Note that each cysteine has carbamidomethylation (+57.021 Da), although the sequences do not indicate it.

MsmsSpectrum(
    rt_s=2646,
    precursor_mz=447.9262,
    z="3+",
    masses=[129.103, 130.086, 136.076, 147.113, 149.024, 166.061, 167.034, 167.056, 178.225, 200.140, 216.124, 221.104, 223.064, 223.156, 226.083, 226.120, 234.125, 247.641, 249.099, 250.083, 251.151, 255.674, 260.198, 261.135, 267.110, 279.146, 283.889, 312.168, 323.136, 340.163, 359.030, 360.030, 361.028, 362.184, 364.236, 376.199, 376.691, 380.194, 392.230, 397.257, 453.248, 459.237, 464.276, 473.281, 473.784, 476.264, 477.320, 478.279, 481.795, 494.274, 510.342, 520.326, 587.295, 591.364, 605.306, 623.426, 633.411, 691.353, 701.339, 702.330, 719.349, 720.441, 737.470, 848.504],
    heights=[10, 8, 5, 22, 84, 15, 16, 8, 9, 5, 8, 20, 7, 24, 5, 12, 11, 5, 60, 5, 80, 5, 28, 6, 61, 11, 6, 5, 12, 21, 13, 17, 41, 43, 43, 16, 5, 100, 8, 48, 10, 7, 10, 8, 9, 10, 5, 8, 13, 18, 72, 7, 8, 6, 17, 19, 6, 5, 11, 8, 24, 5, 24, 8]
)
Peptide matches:
1. EHLPQNIIHIK [0.99]
PTMs: none
Chemical formula: C61H100N18O16
Mass error: +0.2 ppm
Matched intensity: 68%
Cleavages seen: 8 of 10
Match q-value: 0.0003
Protein match: carbamoyl-phosphate synthase (ammonia) (PBANKA_1406700, A0A509ARA6)
Protein positions: 598-608
Protein's organism: Plasmodium berghei
Measured neutral mass: 1340.757 Da
Fragment assignments:
- y(1)-H2O, 129.103
- y(1)-NH3, 130.086
- y(1), 147.113
- internal HL-CO, 223.156
- internal PQ, 226.120
- b(2)-H2O, 249.099
- internal HL, 251.151
- y(4) 2+, 255.674
- y(2), 260.198
- b(2), 267.110
- internal PQN, 340.163
- b(3)-H2O, 362.184
- internal IIH, 364.236
- b(3), 380.194
- y(3), 397.257
- internal LPQN, 453.248
- b(4)-H2O, 459.237
- y(8)-NH3 2+, 473.281
- y(8)-NH3 2+ isotope, 473.784
- internal HLPQ, 476.264
- internal IIHI, 477.320
- internal NIIH, 478.279
- y(8) 2+, 481.795
- y(4), 510.342
- b(5)-H2O, 587.295
- b(5), 605.306
- y(5), 623.426
- a(6), 691.353
- b(6)-H2O, 701.339
- b(6)-NH3, 702.330
- b(6), 719.349
- y(6)-NH3, 720.441
- y(6), 737.470
- y(7)-NH3, 848.504

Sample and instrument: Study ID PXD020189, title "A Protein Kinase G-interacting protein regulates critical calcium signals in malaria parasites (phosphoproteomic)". The sample was sourced from Plasmodium berghei ANKA. The study examines how the cGMP-dependent protein kinase PKG controls calcium signals in malaria parasites through its partner protein ICM1. Phosphoproteomic analysis in Plasmodium berghei gametocytes maps a densely phosphorylated ICM1 region whose phosphorylation depends on PKG activity. Experimental condition: strain: ANKA. Digested with trypsin. The spectra were recorded on Orbitrap Fusion Lumos.